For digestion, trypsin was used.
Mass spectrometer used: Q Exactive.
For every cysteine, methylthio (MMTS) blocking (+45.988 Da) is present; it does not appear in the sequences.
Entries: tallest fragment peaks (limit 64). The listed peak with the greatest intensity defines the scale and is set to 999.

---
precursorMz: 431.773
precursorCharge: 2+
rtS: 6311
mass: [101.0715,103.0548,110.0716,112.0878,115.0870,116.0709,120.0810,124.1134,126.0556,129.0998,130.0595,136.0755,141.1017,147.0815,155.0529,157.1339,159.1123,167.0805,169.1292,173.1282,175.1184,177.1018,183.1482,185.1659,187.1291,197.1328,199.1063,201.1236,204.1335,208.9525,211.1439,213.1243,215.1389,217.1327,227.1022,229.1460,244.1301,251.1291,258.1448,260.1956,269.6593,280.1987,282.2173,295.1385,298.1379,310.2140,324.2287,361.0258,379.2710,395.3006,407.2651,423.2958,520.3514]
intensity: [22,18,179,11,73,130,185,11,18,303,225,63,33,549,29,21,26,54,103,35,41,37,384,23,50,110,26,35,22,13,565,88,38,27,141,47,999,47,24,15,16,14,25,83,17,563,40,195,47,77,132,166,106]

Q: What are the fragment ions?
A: {"y2 +IK": 260.1956, "y3 +F": 407.2651, "y4 +L": 520.3514, "y5 2+ +V": 310.2140, "b2 +KD": 244.1301, "b2-NH3": 227.1022, "immonium F": 120.0810}

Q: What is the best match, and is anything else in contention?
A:
  KDVLFIK (good, 85%)